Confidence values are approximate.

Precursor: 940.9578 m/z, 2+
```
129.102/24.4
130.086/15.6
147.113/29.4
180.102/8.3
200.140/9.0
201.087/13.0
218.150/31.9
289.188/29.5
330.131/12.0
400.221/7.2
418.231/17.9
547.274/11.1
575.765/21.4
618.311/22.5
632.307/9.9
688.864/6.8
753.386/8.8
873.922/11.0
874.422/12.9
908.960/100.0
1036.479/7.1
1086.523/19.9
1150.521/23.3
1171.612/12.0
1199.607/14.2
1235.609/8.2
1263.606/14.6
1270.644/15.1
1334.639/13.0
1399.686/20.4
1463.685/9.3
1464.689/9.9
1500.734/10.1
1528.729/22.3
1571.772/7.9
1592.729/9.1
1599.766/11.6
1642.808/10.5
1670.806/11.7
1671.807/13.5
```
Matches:
1) LM[+15.9949]DEFRDLNIAEEAAK | 0.99
Molecular formula: C80H129N21O29S; Monoisotopic mass: 1879.8986 Da; Share of listed intensity explained: 89%; Neutral mass: 1879.901 Da; Order taken from the database: L1-D3, F5-L8
Explained peaks:
```
129.102/24.4 (y1-H2O)
130.086/15.6 (y1-NH3)
147.113/29.4 (y1)
180.102/8.3 (unassigned)
200.140/9.0 (y2-H2O)
201.087/13.0 (internal AE)
218.150/31.9 (y2)
289.188/29.5 (y3)
330.131/12.0 (internal AEE)
400.221/7.2 (y4-H2O)
418.231/17.9 (y4)
547.274/11.1 (y5)
575.765/21.4 (b9++)
618.311/22.5 (y6)
632.307/9.9 (b10++)
688.864/6.8 (y12++)
753.386/8.8 (y13++)
873.922/11.0 (unassigned)
874.422/12.9 (unassigned)
908.960/100.0 (precursor-CH4SO++)
1036.479/7.1 (b8)
1086.523/19.9 (b9-CH4SO)
1150.521/23.3 (b9)
1171.612/12.0 (unassigned)
1199.607/14.2 (b10-CH4SO)
1235.609/8.2 (a10)
1263.606/14.6 (b10)
1270.644/15.1 (b11-CH4SO)
1334.639/13.0 (b11)
1399.686/20.4 (b12-CH4SO)
1463.685/9.3 (b12)
1464.689/9.9 (b12 isotope)
1500.734/10.1 (unassigned)
1528.729/22.3 (b13-CH4SO)
1571.772/7.9 (unassigned)
1592.729/9.1 (b13)
1599.766/11.6 (b14-CH4SO)
1642.808/10.5 (unassigned)
1670.806/11.7 (b15-CH4SO)
1671.807/13.5 (b15-CH4SO isotope)
```

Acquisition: organism=Borreliella burgdorferi. Experimental condition: run type: fraction series; strain: B31-5A4; extract: total proteome, high pH reversed-phase fractionation; fraction: fraction 12.